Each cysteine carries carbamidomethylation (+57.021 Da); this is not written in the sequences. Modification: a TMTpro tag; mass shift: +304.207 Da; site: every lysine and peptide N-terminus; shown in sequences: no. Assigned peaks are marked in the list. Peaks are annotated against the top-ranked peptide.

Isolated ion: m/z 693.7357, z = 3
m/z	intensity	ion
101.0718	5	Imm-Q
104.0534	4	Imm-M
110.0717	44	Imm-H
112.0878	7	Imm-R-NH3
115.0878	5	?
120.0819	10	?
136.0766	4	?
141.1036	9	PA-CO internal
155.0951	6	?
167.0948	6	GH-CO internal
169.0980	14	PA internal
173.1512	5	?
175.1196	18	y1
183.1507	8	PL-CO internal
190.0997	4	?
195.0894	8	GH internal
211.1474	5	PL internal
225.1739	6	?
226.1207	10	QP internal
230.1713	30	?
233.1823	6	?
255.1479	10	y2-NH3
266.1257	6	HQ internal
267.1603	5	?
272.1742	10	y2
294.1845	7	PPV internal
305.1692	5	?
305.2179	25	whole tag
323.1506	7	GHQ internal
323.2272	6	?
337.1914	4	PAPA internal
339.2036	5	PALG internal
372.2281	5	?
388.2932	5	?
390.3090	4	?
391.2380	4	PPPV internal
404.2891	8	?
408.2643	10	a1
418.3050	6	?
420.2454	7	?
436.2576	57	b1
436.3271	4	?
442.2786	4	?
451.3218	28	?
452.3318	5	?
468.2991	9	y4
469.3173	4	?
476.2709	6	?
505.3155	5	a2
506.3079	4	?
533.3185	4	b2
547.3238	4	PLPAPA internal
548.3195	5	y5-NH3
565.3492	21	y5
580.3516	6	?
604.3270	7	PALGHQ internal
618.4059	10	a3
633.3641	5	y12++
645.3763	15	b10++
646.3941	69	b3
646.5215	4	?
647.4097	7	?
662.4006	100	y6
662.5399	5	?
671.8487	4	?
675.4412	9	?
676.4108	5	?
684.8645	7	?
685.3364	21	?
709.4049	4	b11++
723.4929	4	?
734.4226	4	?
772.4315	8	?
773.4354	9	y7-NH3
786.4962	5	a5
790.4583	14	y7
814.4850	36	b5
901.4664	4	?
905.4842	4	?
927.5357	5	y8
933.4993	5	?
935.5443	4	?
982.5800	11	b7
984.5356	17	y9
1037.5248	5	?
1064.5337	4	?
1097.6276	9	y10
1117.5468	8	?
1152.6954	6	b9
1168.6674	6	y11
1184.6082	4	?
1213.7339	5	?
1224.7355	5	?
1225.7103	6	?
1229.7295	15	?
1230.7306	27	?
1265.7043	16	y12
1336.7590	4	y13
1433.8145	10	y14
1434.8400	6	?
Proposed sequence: MPLPAPALGHQPPPVPR - 0.99
PTMs: only the fixed ones | Elemental formula: C90[13C]7H156N24[15N]2O22S | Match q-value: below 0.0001 | From protein: YLP motif-containing protein 1 (Ylpm1, Q9R0I7) | Protein positions: 1033-1049 | Species: Mus musculus | Observed mass: 2078.185 Da

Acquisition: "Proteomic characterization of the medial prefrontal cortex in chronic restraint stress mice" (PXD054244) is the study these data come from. The origin of the sample is Mus musculus. Recorded for this sample: material: medial prefrontal cortex. Digestion enzyme: trypsin. Instrument for these spectra: Orbitrap Fusion Lumos.